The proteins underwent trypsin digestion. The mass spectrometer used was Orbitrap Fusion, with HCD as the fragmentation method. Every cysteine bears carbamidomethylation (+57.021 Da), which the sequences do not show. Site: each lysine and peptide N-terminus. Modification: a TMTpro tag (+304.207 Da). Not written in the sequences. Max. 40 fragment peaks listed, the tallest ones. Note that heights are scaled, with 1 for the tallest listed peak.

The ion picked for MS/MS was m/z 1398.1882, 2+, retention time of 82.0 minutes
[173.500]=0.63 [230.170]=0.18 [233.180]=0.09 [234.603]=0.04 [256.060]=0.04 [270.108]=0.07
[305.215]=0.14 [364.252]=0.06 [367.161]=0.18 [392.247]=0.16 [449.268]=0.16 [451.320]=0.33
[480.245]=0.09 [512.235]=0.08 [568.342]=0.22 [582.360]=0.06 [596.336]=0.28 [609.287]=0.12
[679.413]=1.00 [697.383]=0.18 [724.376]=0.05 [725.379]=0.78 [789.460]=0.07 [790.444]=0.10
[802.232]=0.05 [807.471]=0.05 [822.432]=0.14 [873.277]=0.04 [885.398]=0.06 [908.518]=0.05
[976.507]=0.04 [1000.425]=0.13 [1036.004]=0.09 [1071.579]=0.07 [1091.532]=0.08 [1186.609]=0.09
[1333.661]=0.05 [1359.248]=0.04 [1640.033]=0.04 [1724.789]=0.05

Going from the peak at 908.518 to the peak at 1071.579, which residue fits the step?
Taking the difference yields 163.061, in agreement with tyrosine (Y), residue mass 163.063.

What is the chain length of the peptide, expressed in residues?
Peptide length = 19 residues.

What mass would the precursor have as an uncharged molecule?
Neutral mass: 2794.362 Da; formula: (m/z − 1.00728) × 2.

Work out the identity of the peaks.
451.320 y1
582.360 y2
679.413 y3
807.471 y4
908.518 y5
1071.579 y6
1186.609 y7
1036.004 y15^2
392.247 b1
449.268 b2
596.336 b3
725.379 b4
822.432 b5
976.507 b7
1091.532 b8
1333.661 b10
1724.789 b13
789.460 y4-H2O
790.444 y4-NH3
364.252 a1
568.342 a3
697.383 a4
270.108 PGD internal
367.161 PPGD internal
480.245 PPGDI internal
512.235 PGDIE internal
609.287 PPGDIE internal
305.215 cleaved tag

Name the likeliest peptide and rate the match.
SGFEPPGDIEFEDYTQPMK, probability 0.99

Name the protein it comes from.
Formin-binding protein 1 (Fnbp1, Q8R511), residues 274 to 292.

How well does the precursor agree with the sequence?
From the calculated m/z, 1398.1901, an error of -1.4 ppm follows.

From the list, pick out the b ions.
b1, b2, b3, b4, b5, b7, b8, b10 and b13.

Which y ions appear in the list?
y1, y2, y3, y4, y5, y6, y7 and y15.